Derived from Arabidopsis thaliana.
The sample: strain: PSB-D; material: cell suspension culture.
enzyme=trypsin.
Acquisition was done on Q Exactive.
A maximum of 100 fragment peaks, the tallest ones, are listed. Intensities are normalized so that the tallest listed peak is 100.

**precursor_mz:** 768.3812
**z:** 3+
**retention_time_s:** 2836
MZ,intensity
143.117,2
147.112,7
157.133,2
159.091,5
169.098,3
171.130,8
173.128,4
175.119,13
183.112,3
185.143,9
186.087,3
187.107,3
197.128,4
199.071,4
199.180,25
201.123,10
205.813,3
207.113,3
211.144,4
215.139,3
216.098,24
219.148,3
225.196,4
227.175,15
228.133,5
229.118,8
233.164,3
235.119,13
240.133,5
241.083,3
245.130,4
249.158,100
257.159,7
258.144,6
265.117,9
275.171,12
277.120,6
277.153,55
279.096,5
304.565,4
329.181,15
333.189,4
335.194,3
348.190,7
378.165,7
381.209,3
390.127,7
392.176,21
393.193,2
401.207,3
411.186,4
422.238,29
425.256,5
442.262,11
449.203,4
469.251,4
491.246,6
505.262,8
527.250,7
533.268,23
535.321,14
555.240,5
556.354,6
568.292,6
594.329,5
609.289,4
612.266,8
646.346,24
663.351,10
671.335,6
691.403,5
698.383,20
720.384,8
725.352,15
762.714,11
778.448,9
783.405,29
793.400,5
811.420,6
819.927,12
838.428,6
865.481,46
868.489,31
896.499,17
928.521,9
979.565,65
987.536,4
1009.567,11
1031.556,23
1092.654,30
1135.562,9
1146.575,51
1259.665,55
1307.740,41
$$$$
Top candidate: EYDEKEAIGQMLLHLAEASR
Confidence: 90%
Next best: nothing close
Chemical formula: C99H159N27O34S | Error: -2.0 ppm | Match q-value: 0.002 | Neutral mass: 2302.122 Da | Residues whose order the peaks leave open: E1-K5, E6-I8, G9-M11, A16-E17, A18-S19
Labelled peaks:
| m/z | ion |
|---|---|
| 783.405 | y7 |
| 646.346 | y6 |
| 533.268 | y5 |
| 896.499 | y8 |
| 175.119 | y1 |
| 819.927 | y15^2+ |
| 762.714 | precursor-NH3^3+ |
| 1009.567 | y9 |
| 663.351 | y12^2+ |
| 265.117 | a2 |
| 390.127 | b3-H2O |
| 811.420 | y15-NH3^2+ |
| 333.189 | y3 |